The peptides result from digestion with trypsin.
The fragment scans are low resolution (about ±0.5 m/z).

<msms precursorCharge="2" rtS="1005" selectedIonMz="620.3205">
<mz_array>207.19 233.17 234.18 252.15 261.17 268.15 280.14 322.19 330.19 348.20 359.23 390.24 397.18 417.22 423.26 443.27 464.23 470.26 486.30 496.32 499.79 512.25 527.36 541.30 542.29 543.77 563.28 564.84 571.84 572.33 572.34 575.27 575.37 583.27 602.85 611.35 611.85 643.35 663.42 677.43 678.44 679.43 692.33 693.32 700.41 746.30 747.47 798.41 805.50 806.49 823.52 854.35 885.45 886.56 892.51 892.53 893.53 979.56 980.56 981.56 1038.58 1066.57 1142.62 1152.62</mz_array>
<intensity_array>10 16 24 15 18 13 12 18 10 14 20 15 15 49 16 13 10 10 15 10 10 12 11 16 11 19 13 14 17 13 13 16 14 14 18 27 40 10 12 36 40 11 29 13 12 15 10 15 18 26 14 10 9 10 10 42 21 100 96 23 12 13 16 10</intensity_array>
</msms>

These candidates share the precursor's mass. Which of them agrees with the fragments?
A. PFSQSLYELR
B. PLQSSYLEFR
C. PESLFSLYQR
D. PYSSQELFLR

D. The b and y ions that match come to 6 for A, 3 for B, 3 for C and 10 for D.

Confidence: very high, 99%
Peak annotations:
677.43 y5+
805.50 y6+
892.53 y7+
979.56 y8+
1142.62 y9+
571.84 y9++
261.17 b2+
348.20 b3+
563.28 b5+
692.33 b6+
330.19 b3-H2O+
233.17 a2+
417.22 b4-H2O+ or y3-H2O+
611.35 p-H2O++
693.32 b6+ isotope
893.53 y7+ isotope